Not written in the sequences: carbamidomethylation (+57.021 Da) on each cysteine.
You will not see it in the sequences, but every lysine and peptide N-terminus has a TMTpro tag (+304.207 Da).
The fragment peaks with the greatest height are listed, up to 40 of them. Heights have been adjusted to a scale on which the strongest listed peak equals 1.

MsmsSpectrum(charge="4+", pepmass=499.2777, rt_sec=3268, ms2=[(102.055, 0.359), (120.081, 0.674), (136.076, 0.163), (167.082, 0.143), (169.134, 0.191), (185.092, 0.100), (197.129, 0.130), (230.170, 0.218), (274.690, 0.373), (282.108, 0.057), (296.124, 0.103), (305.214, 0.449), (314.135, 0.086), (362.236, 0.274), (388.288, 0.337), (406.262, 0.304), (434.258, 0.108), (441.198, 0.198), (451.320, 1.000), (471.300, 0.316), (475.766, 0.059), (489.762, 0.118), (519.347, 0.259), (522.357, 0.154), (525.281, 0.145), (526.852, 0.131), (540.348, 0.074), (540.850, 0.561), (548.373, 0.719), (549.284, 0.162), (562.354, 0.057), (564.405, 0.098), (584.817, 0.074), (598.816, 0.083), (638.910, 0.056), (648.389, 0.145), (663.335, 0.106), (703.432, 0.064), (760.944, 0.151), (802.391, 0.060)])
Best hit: TRAESEAFEFAK, almost certain
Modifications: only the fixed ones | Theoretical neutral mass: 1993.0766 Da | Explained intensity: 38% | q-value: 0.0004 | Stretches of unproven order: R2-E6
Marked peaks:
102.055,imm. E
120.081,imm. F
305.214,whole tag
406.262,b1+
451.320,y1+
489.762,b6++
522.357,y2+
525.281,b7++
598.816,b8++
663.335,b9++

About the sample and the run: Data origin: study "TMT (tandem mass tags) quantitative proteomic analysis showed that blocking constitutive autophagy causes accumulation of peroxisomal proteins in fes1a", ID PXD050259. This sample is of Arabidopsis thaliana origin. Experimental condition: material: seedlings; medium: MS solid medium. Enzymatic digestion was performed using trypsin. Fragmentation: HCD; instrument: Q Exactive HF.